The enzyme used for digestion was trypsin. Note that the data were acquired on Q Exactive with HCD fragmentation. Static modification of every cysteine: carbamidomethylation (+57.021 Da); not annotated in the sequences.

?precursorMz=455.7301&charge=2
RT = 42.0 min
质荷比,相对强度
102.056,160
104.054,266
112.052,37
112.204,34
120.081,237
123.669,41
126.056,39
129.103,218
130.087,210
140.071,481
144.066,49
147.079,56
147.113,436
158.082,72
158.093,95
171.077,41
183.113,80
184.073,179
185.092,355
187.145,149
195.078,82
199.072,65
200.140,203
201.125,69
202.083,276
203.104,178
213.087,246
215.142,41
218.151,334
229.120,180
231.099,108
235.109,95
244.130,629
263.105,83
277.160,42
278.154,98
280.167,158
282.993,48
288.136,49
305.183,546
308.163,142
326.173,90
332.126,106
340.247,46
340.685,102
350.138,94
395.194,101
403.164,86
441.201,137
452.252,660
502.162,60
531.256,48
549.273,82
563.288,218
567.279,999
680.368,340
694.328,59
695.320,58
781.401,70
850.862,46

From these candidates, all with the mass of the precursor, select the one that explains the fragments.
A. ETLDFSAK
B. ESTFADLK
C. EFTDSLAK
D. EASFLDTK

Choice A, ETLDFSAK. Matches (b and y ions) = 8 for A, 2 for B, 3 for C and 2 for D.

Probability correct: 0.99
Fragment annotation: 102.056 is a1; 120.081 is imm F; 129.103 is y1-H2O; 130.087 is y1-NH3; 147.113 is y1; 187.145 is internal TL-CO; 200.140 is y2-H2O; 201.125 is y2-NH3; 203.104 is a2; 213.087 is b2-H2O; 215.142 is internal TL; 218.151 is y2; 229.120 is internal LD; 231.099 is b2; 235.109 is internal FS; 263.105 is internal DF; 305.183 is y3; 326.173 is b3-H2O; 332.126 is internal DFS-H2O; 340.685 is y6++; 350.138 is internal DFS; 441.201 is b4-H2O; 452.252 is y4; 549.273 is y5-H2O; 567.279 is y5; 680.368 is y6